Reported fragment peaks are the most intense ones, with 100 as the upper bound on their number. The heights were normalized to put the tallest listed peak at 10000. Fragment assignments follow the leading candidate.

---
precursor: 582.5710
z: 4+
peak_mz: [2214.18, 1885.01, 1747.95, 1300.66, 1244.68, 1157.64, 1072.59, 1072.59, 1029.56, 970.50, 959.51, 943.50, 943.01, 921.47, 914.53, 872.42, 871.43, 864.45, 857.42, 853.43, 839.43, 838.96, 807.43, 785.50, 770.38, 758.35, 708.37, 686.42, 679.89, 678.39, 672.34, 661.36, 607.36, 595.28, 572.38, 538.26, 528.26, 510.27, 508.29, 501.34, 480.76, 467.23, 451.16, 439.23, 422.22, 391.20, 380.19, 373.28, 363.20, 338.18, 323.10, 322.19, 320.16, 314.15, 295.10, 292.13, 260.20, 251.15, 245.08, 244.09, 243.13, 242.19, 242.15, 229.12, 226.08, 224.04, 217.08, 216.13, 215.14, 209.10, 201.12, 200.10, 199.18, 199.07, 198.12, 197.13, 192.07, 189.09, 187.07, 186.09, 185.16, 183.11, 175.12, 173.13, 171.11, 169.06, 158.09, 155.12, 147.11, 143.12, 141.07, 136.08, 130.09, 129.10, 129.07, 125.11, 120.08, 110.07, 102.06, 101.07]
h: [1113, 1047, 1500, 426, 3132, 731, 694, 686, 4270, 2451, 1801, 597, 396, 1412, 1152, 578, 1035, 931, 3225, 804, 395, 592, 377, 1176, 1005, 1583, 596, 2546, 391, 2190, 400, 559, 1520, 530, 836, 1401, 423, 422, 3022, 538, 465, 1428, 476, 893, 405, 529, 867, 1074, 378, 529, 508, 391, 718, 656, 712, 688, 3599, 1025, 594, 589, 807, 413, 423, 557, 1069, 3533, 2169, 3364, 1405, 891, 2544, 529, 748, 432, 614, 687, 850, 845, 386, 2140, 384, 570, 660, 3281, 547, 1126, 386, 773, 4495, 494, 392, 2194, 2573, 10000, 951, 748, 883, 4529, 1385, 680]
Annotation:
y1	147.11
y2	260.20
y3	373.28
y4	501.34
y5	572.38
y6	686.42
y7	785.50
y8	914.53
y9	1029.56
y10	1157.64
y11	1244.68
y15(2+)	838.96
y16	1747.95
y17	1885.01
y17(2+)	943.01
y20	2214.18
b2	201.12
b7	708.37
b8	871.43
b9	970.50
y1-H2O	129.10
y1-NH3	130.09
y2-H2O	242.19
b2-H2O	183.11
a2	173.13
int. AGY	292.13
int. NAQ	314.15
int. GYV	320.16
int. LHA	322.19
int. ELH	380.19
int. AGYV	391.20
int. SELH	467.23
Imm-Q	101.07
Imm-E	102.06
Imm-H	110.07
Imm-Y	136.08
y17(2+)+i	943.50
Possible sequences: {"LSELHAGYVISKDEVNAQILK": "99%"}
Mods: none; Calculated mass: 2326.2533 Da; Precursor mass error: +0.7 ppm; Intensity explained: 52%; Bonds covered: 19 of 20; From protein: Uncharacterized UDP-glucosyltransferase YdhE (ydhE, O05496); Taxon: Bacillus subtilis; Precursor neutral mass: 2326.255 Da

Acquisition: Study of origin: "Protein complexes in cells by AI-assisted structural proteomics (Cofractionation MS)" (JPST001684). The material is from Bacillus subtilis subsp. subtilis str. 168. Recorded for this sample: strain: 168. Proteins were cut into peptides with trypsin. Run on Q Exactive.